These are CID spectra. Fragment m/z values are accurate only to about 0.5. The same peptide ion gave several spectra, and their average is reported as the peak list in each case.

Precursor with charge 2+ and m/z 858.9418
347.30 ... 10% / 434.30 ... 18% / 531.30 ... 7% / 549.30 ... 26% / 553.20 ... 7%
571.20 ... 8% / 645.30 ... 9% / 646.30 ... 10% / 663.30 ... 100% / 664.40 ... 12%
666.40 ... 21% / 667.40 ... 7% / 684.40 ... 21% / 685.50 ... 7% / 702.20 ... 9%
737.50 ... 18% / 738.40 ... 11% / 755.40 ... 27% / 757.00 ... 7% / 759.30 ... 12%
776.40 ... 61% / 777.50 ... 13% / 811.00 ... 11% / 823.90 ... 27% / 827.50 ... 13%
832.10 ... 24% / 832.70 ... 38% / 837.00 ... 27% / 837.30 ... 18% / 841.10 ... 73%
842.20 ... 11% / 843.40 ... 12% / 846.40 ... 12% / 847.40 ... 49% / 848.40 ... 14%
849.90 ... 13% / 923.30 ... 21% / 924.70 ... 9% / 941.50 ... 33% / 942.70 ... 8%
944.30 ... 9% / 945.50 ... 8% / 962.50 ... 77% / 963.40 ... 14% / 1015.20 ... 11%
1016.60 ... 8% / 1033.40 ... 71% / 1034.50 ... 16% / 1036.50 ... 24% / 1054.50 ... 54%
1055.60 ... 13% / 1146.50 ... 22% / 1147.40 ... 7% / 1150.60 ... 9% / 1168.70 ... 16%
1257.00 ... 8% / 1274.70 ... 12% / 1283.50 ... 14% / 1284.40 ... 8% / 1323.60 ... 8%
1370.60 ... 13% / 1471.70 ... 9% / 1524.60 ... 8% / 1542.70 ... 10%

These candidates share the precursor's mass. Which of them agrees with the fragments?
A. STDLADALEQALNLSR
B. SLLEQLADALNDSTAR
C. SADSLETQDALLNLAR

The answer is SLLEQLADALNDSTAR, option B. The b and y ions that match come to 1 for A, 22 for B and 3 for C.

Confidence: near certain, 99%
Identified fragments: 347.30 -> y3 | 434.30 -> y4 | 531.30 -> y5-18 | 549.30 -> y5 | 553.20 -> b5-18 | 571.20 -> b5 | 645.30 -> y6-18 | 646.30 -> y6-17 | 663.30 -> y6 | 664.40 -> y6 13C | 666.40 -> b6-18 | 684.40 -> b6 | 685.50 -> b6 13C | 737.50 -> b7-18 | 755.40 -> b7 | 759.30 -> y7-17 or y14^2 | 776.40 -> y7 | 777.50 -> y7 13C | 847.40 -> y8 | 848.40 -> y8 13C | 849.90 -> precursor-18^2 | 941.50 -> b9 | 962.50 -> y9 | 963.40 -> y9 13C | 1033.40 -> y10 | 1034.50 -> y10 13C | 1036.50 -> b10-18 | 1054.50 -> b10 | 1055.60 -> b10 13C | 1146.50 -> y11 | 1147.40 -> y11 13C | 1150.60 -> b11-18 | 1168.70 -> b11 | 1274.70 -> y12 | 1283.50 -> b12 | 1284.40 -> b12 13C | 1370.60 -> b13 | 1471.70 -> b14 | 1542.70 -> b15